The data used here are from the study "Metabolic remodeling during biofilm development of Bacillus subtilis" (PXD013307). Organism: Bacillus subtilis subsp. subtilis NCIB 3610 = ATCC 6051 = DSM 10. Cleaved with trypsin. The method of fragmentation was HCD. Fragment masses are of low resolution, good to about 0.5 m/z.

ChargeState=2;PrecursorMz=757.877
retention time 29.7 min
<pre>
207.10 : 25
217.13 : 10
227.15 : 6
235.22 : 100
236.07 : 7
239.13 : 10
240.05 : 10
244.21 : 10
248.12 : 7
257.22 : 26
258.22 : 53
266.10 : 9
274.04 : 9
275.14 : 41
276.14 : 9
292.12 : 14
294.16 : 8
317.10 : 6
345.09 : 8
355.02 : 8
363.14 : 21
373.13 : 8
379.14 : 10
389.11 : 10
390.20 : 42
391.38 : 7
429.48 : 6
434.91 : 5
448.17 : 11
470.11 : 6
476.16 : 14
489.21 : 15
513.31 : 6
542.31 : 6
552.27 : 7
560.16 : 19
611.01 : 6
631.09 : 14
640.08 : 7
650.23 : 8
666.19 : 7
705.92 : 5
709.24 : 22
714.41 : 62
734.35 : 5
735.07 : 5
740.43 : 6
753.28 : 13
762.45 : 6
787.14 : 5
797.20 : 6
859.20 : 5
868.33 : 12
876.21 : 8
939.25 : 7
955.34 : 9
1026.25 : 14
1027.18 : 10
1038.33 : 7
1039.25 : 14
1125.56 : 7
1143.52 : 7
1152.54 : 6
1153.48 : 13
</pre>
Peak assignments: 207.10: a2, 217.13: b2-H2O, 235.22: b2, 257.22: y2-H2O, 274.04: b3-H2O, 275.14: y2, 292.12: b3, 345.09: b4-H2O, 363.14: b4, 390.20: y3, 391.38: y3 isotope, 448.17: a5, 476.16: b5, 489.21: y4, 542.31: y5-H2O, 560.16: y5, 631.09: y6, 709.24: y13++, 753.28: b7, 762.45: y7, 876.21: y8, 955.34: b9, 1026.25: b10, 1027.18: b10 isotope, 1039.25: y9, 1125.56: b11, 1152.54: y10
Candidate sequences:
  PHGALYNMAAVDQK - 99%
Modifications: none
Elemental formula: C66H103N19O20S
Monoisotopic mass: 1513.7347 Da
Matched intensity: 57%
Backbone bonds with an ion: 12 of 13
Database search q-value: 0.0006
From protein: 5-oxoprolinase subunit A (pxpA, P42963)
Order not shown by the fragments: Q13-K14